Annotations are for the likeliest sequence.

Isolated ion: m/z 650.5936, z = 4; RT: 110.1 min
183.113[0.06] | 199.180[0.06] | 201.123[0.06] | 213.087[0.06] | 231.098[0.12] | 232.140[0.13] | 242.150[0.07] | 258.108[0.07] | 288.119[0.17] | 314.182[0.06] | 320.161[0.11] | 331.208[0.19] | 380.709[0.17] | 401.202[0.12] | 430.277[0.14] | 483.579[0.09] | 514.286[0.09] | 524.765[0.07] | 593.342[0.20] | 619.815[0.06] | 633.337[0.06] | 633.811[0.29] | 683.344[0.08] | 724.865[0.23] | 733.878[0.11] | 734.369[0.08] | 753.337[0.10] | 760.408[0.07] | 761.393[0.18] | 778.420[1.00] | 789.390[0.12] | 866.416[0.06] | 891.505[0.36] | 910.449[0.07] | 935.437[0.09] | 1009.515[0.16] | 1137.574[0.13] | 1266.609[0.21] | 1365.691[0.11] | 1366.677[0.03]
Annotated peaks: 183.113 internal VT-H2O, 201.123 internal VT, 213.087 internal TE-H2O, 231.098 internal TE, 232.140 y2, 242.150 internal IQ, 258.108 internal GAE, 288.119 b3, 314.182 y3-NH3, 320.161 internal GYV, 331.208 y3, 401.202 b4, 430.277 y4, 514.286 b5, 524.765 b11-H2O++, 593.342 y5, 633.337 y6-NH3, 633.811 b13++, 683.344 b14++, 724.865 b15-H2O++, 733.878 b15++, 761.393 b8-H2O, 778.420 y7, 789.390 b16-H2O++, 891.505 y8, 910.449 b9, 1009.515 b10, 1137.574 b12, 1266.609 b13, 1365.691 b14
Sequence: TGELLGAHMVGAEVTELIQGYVVGR (prob. 98%)
PTMs: none | Elemental formula: C114H187N31O36S | Mass error: -0.9 ppm | Explained intensity: 86% | Bonds covered: 15 of 24 | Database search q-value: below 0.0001 | Organism: Paracoccus denitrificans | Residues the ladder does not order: T1-E3, G6-M9, G11-A12, E16-L17, Q19-G20, G24-R25

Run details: The sample was obtained from Paracoccus denitrificans SD1. Experimental condition: material: cells. Proteins were subjected to digestion with trypsin. Peptides were fragmented with HCD and the spectra were recorded on Orbitrap Exploris 480.